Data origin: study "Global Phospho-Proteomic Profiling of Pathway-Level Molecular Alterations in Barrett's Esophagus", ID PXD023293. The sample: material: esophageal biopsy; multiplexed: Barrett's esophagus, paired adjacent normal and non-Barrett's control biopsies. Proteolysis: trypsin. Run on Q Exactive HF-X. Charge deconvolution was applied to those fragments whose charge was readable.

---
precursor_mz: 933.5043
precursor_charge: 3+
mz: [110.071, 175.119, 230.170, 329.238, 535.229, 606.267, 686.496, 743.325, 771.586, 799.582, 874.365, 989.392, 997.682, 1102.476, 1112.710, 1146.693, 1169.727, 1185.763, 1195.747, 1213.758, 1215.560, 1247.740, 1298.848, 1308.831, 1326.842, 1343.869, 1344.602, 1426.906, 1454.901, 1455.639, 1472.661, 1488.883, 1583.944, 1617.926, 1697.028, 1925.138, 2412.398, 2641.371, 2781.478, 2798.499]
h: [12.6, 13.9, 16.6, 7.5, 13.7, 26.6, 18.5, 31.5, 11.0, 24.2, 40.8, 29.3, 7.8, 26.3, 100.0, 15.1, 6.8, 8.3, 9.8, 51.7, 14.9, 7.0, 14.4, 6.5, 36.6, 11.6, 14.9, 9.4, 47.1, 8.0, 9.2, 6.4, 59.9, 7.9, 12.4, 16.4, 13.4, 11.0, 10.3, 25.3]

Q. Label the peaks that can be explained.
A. 175.119 y1 | 535.229 y4 | 606.267 y5 | 743.325 y6 | 874.365 y7 | 989.392 y8 | 1102.476 y9 | 1215.560 y10 | 1344.602 y11 | 1472.661 y12 | 329.238 b1 | 686.496 b2 | 799.582 b3 | 997.682 b5 | 1112.710 b6 | 1213.758 b7 | 1326.842 b8 | 1454.901 b9 | 1583.944 b10 | 1697.028 b11 | 1925.138 b13 | 1455.639 y12-NH3 | 1195.747 b7-H2O | 1308.831 b8-H2O | 771.586 a3 | 1185.763 a7 | 1298.848 a8 | 1426.906 a9 | 2798.499 precursor | 110.071 immonium H | 230.170 whole tag

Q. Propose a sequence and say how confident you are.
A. [+229.1629]-VK[+229.1629]LPTDTLQELLDMHAAC[+57.0215]ER (99%)

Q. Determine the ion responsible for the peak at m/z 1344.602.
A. The peak at m/z 1344.602 comes from y11, that is, the last 11 residues (ELLDMHAACER), charge 1+.

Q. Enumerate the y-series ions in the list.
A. y1, y4, y5, y6, y7, y8, y9, y10, y11 and y12.